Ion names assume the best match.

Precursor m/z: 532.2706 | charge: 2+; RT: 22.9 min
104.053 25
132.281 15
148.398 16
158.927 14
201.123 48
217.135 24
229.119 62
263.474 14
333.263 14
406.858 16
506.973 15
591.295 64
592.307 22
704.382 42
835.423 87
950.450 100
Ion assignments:
mz,ion
591.295,y5
704.382,y6
835.423,y7
950.450,y8
229.119,b2
201.123,a2
104.053,Imm-M
Best hit: IDMISDIEK
How sure: confident
Molecular formula: C45H78N10O17S
Theoretical neutral mass: 1062.5267 Da
Share of listed intensity explained: 74%
Protein match: Ribose 5-phosphate isomerase B (rpiB, A0A4P9C8J3)
Order not fixed by the main ion series: S5-K9

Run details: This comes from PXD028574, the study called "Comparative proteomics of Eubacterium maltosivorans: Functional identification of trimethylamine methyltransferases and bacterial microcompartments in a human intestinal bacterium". Sample source (organism): Eubacterium maltosivorans. Sample details: material: cells; medium: basal medium with 2.5 g/L peptone and 2.5 g/L yeast extract; time: late exponential phase. Proteolysis: trypsin. Fragmentation was carried out by HCD, with Orbitrap Exploris 480 as the instrument.